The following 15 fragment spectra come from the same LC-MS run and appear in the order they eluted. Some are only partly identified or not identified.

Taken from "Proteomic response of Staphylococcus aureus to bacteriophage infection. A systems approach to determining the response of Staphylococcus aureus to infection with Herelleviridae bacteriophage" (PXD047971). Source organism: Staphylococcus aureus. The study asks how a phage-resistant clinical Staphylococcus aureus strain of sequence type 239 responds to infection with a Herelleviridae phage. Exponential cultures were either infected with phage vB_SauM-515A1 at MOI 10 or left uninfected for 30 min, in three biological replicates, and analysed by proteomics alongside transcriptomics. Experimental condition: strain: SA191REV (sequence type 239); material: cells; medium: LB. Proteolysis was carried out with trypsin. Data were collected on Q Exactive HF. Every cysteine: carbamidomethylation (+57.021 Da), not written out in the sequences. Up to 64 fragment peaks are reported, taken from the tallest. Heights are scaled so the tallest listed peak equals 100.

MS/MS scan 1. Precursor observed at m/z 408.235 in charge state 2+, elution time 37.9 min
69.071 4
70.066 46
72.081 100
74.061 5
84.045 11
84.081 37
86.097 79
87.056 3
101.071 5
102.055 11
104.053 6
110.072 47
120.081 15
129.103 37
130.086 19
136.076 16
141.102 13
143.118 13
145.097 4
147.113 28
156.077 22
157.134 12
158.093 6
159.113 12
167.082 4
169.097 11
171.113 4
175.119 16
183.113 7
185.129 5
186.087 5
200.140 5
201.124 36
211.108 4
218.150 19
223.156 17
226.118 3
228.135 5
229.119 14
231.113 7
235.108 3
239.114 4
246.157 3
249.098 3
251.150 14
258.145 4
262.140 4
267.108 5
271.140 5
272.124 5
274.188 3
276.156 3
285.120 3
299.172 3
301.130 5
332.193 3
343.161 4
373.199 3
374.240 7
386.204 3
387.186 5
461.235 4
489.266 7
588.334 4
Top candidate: IANLQEK
Confidence: 35%
Fragment annotation:
- 147.11: y1
- 276.16: y2
- 185.13: b2
- 299.17: b3
- 129.10: y1-H2O
- 130.09: y1-NH3
- 258.15: y2-H2O
- 386.20: y3-H2O
- 387.19: y3-NH3
- 157.13: a2
- 84.05: imm E-H2O
- 84.08: imm K-NH3
- 86.10: imm L/I
- 87.06: imm N
- 101.07: imm Q
- 102.06: imm E

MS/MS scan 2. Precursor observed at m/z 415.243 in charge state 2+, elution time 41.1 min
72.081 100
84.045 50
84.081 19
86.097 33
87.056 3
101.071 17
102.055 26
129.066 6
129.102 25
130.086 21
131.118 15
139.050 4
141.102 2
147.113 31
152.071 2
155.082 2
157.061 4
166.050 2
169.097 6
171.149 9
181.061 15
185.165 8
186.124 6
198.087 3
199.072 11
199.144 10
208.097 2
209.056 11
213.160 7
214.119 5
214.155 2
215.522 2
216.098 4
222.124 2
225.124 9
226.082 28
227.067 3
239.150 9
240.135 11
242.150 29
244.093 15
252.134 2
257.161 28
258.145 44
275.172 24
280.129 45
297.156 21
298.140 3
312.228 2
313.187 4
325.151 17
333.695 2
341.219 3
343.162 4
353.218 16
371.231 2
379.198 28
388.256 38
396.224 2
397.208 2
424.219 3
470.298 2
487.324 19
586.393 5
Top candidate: ENVVLQK
Confidence: 99%
Fragment annotation:
- 147.11: y1
- 275.17: y2
- 388.26: y3
- 487.32: y4
- 586.39: y5
- 244.09: b2
- 343.16: b3
- 129.10: y1-H2O
- 130.09: y1-NH3
- 257.16: y2-H2O
- 258.15: y2-NH3
- 371.23: y3-NH3
- 470.30: y4-NH3
- 226.08: b2-H2O
- 227.07: b2-NH3
- 325.15: b3-H2O
- 424.22: b4-H2O
- 102.06: a1
- 216.10: a2
- 171.15: int. VV-CO
- 185.17: int. VL-CO
- 186.12: int. NV-CO
- 199.14: int. VV
- 213.16: int. VL
- 214.12: int. NV
- 214.16: int. LQ-CO
- 242.15: int. LQ
- 312.23: int. VVL
- 313.19: int. NVV
- 341.22: int. VLQ
- 72.08: imm V
- 84.05: imm E-H2O
- 84.08: imm K-NH3
- 86.10: imm L/I
- 87.06: imm N
- 101.07: imm Q

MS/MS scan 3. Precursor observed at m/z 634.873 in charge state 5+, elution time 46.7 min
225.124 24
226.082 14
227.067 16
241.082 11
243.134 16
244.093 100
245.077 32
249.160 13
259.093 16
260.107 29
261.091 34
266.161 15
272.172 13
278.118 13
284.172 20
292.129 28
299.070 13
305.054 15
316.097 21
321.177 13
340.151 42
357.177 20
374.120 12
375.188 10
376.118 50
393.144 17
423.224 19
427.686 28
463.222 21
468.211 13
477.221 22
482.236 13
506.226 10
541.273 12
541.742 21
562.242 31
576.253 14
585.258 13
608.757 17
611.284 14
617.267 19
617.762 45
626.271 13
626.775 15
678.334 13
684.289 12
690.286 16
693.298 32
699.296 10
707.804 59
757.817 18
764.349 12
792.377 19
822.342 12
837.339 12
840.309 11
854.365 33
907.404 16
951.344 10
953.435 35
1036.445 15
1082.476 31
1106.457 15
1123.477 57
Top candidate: KDTHENEVESTDEEIYQSEDNHQEHK
Confidence: 99%
Fragment annotation:
- 284.17: y2
- 541.27: y4
- 678.33: y5
- 792.38: y6
- 907.40: y7
- 1036.45: y8
- 1123.48: y9
- 562.24: y9++
- 626.27: y10++
- 707.80: y11++
- 764.35: y12++
- 482.24: b4
- 611.28: b5
- 854.37: b7
- 427.69: b7++
- 953.44: b8
- 477.22: b8++
- 1082.48: b9
- 541.74: b9++
- 585.26: b10++
- 693.30: b12++
- 757.82: b13++
- 822.34: b14++
- 266.16: y2-H2O
- 1106.46: y9-NH3
- 617.27: y10-H2O++
- 617.76: y10-NH3++
- 699.30: y11-NH3++
- 837.34: b7-NH3
- 468.21: b8-H2O++
- 576.25: b10-H2O++
- 626.78: b11-H2O++
- 684.29: b12-H2O++
- 225.12: int. EI-H2O
- 226.08: int. EN-H2O
- 227.07: int. DE-H2O
- 241.08: int. EE-H2O
- 243.13: int. EI
- 244.09: int. EN
- 245.08: int. DE
- 259.09: int. EE
- 292.13: int. YQ
- 374.12: int. DEE

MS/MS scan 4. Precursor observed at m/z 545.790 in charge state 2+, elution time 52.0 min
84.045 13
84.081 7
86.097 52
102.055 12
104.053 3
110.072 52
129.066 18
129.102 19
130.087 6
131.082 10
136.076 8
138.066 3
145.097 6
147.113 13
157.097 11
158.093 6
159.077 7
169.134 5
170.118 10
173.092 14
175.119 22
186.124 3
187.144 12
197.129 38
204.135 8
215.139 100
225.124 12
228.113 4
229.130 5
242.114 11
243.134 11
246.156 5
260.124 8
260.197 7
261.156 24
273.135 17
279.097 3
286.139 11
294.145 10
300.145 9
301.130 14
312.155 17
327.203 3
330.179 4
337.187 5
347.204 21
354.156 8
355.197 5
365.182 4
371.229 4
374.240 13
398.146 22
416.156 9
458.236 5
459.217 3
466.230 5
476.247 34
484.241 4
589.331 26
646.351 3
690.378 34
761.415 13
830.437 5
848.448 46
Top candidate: EISATIETAR
Confidence: 99%
Fragment annotation:
- 175.12: y1
- 246.16: y2
- 347.20: y3
- 476.25: y4
- 589.33: y5
- 690.38: y6
- 761.42: y7
- 848.45: y8
- 243.13: b2
- 158.09: y1-NH3
- 229.13: y2-NH3
- 330.18: y3-NH3
- 458.24: y4-H2O
- 459.22: y4-NH3
- 830.44: y8-H2O
- 225.12: b2-H2O
- 312.16: b3-H2O
- 484.24: b5-H2O
- 102.06: a1
- 215.14: a2
- 131.08: int. SA-CO
- 145.10: int. AT-CO
- 159.08: int. SA
- 173.09: int. AT
- 242.11: int. SAT-H2O
- 260.12: int. SAT
- 84.05: imm E-H2O
- 86.10: imm L/I

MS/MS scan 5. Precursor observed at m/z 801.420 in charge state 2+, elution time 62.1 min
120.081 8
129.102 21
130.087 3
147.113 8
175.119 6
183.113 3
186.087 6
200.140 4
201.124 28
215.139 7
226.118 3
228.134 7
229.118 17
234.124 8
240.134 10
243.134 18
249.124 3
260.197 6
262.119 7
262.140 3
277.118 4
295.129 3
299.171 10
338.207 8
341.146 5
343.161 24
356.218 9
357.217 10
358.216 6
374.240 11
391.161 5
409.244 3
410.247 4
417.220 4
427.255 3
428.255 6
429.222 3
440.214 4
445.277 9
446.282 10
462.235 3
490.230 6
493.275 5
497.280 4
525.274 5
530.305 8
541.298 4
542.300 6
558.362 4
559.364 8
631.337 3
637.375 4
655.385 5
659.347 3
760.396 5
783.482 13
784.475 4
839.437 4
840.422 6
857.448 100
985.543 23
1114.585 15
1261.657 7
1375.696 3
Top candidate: DPQVISHLHEAIDK
Confidence: 90%
Fragment annotation:
- 147.11: y1
- 262.14: y2
- 525.27: y9++
- 341.15: b3
- 440.21: b4
- 129.10: y1-H2O
- 130.09: y1-NH3
- 357.22: y3-H2O
- 428.26: y4-H2O
Probable second peptide in the scan: DLNFEKPTEIQNR [z=2] - y1 175.12, b2 229.12, b3 343.16, y3 417.22, b4 490.23, y4 530.31, y5 659.35, y6 760.40, y7 857.45, y8 985.54, y9 1114.59, y10 1261.66, y11 1375.70

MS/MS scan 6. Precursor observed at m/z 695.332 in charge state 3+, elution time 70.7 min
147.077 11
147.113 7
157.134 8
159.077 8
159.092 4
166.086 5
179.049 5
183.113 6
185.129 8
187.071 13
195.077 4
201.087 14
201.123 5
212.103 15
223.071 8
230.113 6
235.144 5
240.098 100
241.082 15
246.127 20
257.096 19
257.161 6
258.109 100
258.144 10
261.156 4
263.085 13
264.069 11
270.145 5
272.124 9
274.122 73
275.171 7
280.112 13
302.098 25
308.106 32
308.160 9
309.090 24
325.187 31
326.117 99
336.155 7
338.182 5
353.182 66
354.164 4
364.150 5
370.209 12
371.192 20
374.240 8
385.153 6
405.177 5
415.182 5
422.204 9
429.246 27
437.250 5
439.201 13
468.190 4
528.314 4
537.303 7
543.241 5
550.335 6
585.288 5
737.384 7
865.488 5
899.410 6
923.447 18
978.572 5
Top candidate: IAEAEAAGADYVGEAEYVQK
Confidence: 90%
Fragment annotation:
- 147.11: y1
- 275.17: y2
- 374.24: y3
- 537.30: y4
- 737.38: y6
- 923.45: y8
- 185.13: b2
- 585.29: b6
- 899.41: b10
- 257.16: y2-H2O
- 258.14: y2-NH3
- 157.13: a2

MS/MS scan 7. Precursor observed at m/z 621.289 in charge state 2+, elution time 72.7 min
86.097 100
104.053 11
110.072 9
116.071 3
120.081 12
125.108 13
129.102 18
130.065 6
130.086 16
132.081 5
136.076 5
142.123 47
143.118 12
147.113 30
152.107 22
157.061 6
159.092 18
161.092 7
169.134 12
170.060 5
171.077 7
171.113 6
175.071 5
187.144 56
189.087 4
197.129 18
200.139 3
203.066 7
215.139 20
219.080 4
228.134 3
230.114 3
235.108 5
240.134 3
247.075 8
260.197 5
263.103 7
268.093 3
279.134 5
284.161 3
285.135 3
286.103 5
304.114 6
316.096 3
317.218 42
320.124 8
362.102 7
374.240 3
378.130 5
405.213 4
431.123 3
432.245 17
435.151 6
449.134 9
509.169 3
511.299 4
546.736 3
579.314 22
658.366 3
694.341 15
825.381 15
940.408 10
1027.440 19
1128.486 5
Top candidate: LTSDMDFDGLK
Confidence: 99%
Fragment annotation:
- 147.11: y1
- 260.20: y2
- 317.22: y3
- 432.25: y4
- 579.31: y5
- 694.34: y6
- 825.38: y7
- 940.41: y8
- 1027.44: y9
- 1128.49: y10
- 215.14: b2
- 129.10: y1-H2O
- 130.09: y1-NH3
- 197.13: b2-H2O
- 284.16: b3-H2O
- 187.14: a2
- 143.12: int. GL-CO
- 161.09: int. TS-CO
- 171.08: int. TS-H2O
- 171.11: int. GL
- 175.07: int. SD-CO
- 189.09: int. TS
- 203.07: int. SD
- 219.08: int. DM-CO
- 235.11: int. DF-CO
- 247.08: int. DM
- 263.10: int. DF
- 286.10: int. TSD-H2O
- 304.11: int. TSD
- 320.12: int. FDG
- 362.10: int. DMD
- 378.13: int. DFD
- 435.15: int. TSDM
- 449.13: int. SDMD
- 509.17: int. DMDF
- 86.10: imm L/I
- 104.05: imm M
- 120.08: imm F

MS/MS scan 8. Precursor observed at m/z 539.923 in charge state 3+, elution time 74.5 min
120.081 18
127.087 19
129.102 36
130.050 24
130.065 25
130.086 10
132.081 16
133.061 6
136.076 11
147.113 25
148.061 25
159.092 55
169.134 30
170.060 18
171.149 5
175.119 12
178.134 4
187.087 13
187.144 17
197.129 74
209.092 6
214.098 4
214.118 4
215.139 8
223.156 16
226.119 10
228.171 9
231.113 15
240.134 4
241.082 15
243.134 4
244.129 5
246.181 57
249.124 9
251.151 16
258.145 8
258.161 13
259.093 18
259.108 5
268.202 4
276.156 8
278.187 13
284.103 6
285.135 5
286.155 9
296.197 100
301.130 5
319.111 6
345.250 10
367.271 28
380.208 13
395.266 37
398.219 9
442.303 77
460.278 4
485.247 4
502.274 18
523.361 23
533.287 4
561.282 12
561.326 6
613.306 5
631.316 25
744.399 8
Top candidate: DKEGVFHTQWIEE
Confidence: 90%
Fragment annotation:
- 148.06: y1
- 244.13: b2
- 187.09: b3++
- 130.05: y1-H2O
- 259.09: y2-H2O
- 226.12: b2-H2O
- 120.08: imm F
- 159.09: imm W
Probable second peptide in the scan: HIFYLSNIENNVR [z=3] - y1 175.12, b2 251.15, b3 398.22, y4 502.27, b4 561.28, y5 631.32, y6 744.40

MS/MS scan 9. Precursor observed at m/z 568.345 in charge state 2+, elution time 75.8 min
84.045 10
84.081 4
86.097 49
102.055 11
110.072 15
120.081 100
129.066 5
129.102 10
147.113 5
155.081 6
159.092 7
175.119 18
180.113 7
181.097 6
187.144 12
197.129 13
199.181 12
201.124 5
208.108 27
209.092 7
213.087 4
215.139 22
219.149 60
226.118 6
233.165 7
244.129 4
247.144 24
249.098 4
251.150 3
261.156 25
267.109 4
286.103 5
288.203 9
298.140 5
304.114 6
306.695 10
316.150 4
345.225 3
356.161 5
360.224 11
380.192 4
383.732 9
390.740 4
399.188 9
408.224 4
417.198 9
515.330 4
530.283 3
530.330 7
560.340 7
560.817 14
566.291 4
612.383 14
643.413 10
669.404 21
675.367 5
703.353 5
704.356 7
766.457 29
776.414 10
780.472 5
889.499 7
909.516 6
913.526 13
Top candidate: LIEHLLEIR
Confidence: 99%
Fragment annotation:
- 175.12: y1
- 288.20: y2
- 530.33: y4
- 643.41: y5
- 780.47: y6
- 390.74: y6++
- 909.52: y7
- 247.14: b4++
- 360.22: b6++
- 199.18: a2
- 380.19: int. IEH
- 84.05: imm E-H2O
- 86.10: imm L/I
- 102.06: imm E
- 110.07: imm H

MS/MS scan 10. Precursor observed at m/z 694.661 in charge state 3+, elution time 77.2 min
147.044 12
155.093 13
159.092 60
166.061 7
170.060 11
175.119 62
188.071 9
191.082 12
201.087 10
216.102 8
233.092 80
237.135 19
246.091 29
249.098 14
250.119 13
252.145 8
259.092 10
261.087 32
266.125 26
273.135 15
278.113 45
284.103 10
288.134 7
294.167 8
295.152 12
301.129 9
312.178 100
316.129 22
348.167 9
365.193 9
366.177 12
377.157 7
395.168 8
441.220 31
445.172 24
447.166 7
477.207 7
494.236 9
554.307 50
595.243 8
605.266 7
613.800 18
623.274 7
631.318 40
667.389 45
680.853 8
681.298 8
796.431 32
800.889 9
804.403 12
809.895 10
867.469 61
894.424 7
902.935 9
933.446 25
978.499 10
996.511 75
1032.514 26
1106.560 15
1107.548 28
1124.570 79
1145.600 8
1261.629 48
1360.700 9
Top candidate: YNWEEVHQEAEILEHR
Confidence: 99%
Fragment annotation:
- 175.12: y1
- 312.18: y2
- 441.22: y3
- 554.31: y4
- 667.39: y5
- 796.43: y6
- 867.47: y7
- 996.51: y8
- 1124.57: y9
- 1261.63: y10
- 631.32: y10++
- 1360.70: y11
- 680.85: y11++
- 809.90: y13++
- 902.94: y14++
- 278.11: b2
- 294.17: y2-H2O
- 295.15: y2-NH3
- 978.50: y8-H2O
- 1106.56: y9-H2O
- 1107.55: y9-NH3
- 800.89: y13-H2O++
- 894.42: y14-NH3++
- 261.09: b2-NH3
- 447.17: b3-NH3
- 250.12: a2
- 201.09: int. EA
- 237.14: int. VH
- 259.09: int. EE
- 266.13: int. HQ
- 273.14: int. NW-CO
- 288.13: int. WE-CO
- 301.13: int. NW
- 316.13: int. WE
- 348.17: int. EVH-H2O
- 365.19: int. VHQ
- 366.18: int. EVH
- 377.16: int. HQE-H2O
- 395.17: int. HQE
- 445.17: int. WEE
- 494.24: int. EVHQ
- 159.09: imm W

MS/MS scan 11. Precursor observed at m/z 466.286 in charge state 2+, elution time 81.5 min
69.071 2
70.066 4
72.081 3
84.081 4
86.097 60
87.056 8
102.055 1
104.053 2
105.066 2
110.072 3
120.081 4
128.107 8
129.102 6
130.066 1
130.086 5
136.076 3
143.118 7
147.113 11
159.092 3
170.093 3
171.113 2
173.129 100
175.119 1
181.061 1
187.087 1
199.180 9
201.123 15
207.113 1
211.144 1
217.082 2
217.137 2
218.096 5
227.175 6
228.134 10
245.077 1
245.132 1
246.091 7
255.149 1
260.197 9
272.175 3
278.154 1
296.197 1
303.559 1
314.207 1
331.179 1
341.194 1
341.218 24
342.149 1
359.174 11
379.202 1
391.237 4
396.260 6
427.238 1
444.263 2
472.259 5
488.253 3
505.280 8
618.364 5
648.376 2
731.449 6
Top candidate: SILINMIK
Confidence: 99%
Fragment annotation:
- 147.11: y1
- 260.20: y2
- 391.24: y3
- 505.28: y4
- 618.36: y5
- 731.45: y6
- 201.12: b2
- 314.21: b3
- 129.10: y1-H2O
- 130.09: y1-NH3
- 488.25: y4-NH3
- 296.20: b3-H2O
- 173.13: a2
- 199.18: int. IL-CO
- 217.14: int. MI-CO
- 218.10: int. NM-CO
- 227.18: int. IL
- 228.13: int. IN
- 245.13: int. MI
- 246.09: int. NM
- 341.22: int. LIN
- 359.17: int. INM
- 472.26: int. LINM
- 84.08: imm K-NH3
- 86.10: imm L/I
- 87.06: imm N
- 104.05: imm M

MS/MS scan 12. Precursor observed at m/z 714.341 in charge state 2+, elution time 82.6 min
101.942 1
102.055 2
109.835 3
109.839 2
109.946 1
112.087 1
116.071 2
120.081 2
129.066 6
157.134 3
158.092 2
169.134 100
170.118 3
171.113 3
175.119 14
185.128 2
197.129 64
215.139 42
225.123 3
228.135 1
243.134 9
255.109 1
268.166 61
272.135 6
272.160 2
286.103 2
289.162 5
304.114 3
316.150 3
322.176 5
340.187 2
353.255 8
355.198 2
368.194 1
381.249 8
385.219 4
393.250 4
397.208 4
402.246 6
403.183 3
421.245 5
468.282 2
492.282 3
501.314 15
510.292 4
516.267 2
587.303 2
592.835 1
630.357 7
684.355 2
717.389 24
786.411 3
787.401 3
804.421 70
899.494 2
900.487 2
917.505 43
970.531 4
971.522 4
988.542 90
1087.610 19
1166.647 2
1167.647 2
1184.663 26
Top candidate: MNFNNLDQLYR
Confidence: 60%
Fragment annotation:
- 175.12: y1
- 158.09: y1-NH3
- 112.09: imm R-NH3
- 120.08: imm F

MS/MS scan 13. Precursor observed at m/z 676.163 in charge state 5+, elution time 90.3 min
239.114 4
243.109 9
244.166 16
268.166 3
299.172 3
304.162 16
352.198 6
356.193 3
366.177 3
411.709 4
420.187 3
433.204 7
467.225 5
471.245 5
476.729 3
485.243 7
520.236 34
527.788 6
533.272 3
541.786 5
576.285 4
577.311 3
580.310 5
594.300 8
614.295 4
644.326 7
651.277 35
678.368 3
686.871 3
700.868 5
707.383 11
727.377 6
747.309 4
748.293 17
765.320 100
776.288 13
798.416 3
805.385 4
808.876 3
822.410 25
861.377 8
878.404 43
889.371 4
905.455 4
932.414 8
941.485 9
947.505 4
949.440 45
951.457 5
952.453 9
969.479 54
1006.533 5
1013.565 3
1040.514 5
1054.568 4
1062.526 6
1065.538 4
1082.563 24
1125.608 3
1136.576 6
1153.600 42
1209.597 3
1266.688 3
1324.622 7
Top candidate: HQKPTQLNPEGGILETEAAIHVSNVQLLDPK
Confidence: 60%
Fragment annotation:
- 244.17: y2
- 1013.57: y9
- 947.51: b8
- 644.33: b12++
- 700.87: b13++

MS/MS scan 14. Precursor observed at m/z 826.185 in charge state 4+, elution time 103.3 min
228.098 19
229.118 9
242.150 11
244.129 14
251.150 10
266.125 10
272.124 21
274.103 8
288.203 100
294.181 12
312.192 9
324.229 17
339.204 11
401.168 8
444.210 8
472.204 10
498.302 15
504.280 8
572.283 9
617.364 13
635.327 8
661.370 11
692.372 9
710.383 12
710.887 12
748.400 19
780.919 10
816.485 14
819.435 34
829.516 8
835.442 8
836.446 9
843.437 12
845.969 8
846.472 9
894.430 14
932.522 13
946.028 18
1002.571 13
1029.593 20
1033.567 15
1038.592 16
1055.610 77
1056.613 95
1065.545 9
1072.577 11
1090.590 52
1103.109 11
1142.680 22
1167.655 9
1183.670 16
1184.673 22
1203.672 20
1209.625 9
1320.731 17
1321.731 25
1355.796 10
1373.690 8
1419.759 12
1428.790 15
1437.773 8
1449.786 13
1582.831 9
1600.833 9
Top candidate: DGTPIILLNDHYTLGSYPQIGTIASYHLTK
Confidence: 90%
Fragment annotation:
- 498.30: y4
- 661.37: y5
- 748.40: y6
- 819.44: y7
- 932.52: y8
- 1033.57: y9
- 1090.59: y10
- 1203.67: y11
- 1428.79: y13
- 274.10: b3
- 1072.58: y10-H2O

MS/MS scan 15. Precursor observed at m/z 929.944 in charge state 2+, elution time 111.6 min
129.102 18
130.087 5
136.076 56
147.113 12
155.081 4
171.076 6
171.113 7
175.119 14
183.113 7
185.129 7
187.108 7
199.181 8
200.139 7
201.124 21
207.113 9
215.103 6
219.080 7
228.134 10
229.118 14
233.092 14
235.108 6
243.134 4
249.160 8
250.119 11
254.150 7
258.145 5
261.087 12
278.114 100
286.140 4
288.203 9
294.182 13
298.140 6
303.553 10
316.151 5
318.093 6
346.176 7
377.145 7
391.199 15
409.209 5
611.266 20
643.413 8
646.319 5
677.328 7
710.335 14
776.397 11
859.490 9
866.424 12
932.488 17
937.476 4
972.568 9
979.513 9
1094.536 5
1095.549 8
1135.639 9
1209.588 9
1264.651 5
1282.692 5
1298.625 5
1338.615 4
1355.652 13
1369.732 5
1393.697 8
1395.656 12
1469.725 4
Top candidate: DMQDSFYITDEILLR
Confidence: 95%
Fragment annotation:
- 175.12: y1
- 288.20: y2
- 643.41: y5
- 859.49: y7
- 972.57: y8
- 1135.64: y9
- 1282.69: y10
- 1369.73: y11
- 219.08: a2
- 136.08: imm Y
Probable second peptide in the scan: YNIIGGFDLGVVSDDFK [z=2] - y1 147.11, b2 278.11, y2 294.18, b3 391.20, y3 409.21, y5 611.27, y6 710.34, y8 866.42, y9 979.51, y10 1094.54, y12 1298.63, y13 1355.65